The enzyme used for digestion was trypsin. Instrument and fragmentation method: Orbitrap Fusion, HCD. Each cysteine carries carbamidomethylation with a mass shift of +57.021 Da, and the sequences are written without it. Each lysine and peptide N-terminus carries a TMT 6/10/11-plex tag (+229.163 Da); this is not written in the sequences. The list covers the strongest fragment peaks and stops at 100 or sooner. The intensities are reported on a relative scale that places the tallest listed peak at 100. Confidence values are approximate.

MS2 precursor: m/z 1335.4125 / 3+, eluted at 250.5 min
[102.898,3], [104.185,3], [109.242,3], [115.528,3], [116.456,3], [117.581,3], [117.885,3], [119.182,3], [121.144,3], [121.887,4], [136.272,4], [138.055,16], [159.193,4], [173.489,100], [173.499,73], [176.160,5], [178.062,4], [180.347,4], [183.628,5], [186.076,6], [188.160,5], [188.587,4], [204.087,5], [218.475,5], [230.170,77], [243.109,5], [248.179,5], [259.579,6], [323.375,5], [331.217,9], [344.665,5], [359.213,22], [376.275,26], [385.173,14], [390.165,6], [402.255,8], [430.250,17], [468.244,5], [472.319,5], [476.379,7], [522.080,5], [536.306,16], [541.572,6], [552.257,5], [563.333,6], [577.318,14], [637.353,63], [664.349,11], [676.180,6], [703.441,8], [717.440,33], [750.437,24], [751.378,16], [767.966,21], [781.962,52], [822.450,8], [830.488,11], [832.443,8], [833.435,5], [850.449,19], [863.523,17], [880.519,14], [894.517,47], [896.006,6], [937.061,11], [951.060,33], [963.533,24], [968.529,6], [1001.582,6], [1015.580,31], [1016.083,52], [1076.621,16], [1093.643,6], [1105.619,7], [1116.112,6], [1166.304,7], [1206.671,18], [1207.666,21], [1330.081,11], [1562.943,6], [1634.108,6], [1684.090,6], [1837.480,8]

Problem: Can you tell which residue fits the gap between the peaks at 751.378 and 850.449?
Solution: A residue mass of 99.068, that of valine (V), matches the observed gap of 99.071.

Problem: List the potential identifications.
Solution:
* EAFSSVIIKEPQIEPTADLTGITNQLITCK - confident

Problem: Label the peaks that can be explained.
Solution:
376.275 y1 +K
536.306 y2 +C
637.353 y3 +T
750.437 y4 +I
863.523 y5 +L
1105.619 y7 +NQ
1206.671 y8 +T
359.213 b1 +E
430.250 b2 +A
577.318 b3 +F
664.349 b4 +S
751.378 b5 +S
850.449 b6 +V
963.533 b7 +I
1076.621 b8 +I
717.440 b9 2+ +K
781.962 b10 2+ +E
830.488 b11 2+ +P
894.517 b12 2+ +Q
951.060 b13 2+ +I
1015.580 b14 2+ +E
1207.666 b18 2+
832.443 b6-H2O
331.217 a1
402.255 a2
822.450 a6
243.109 NQ internal
385.173 PTAD internal
468.244 EPQI internal
230.170 whole tag
1016.083 b14 2+ isotope

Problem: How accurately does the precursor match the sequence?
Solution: The error is -0.1 ppm relative to the theoretical m/z of 1335.4126.

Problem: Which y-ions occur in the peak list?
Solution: y1, y2, y3, y4, y5, y7 and y8.

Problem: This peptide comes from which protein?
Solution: Titin (A0A480SN35), residues 23406 to 23435; it is shared, with other genes numbering 18.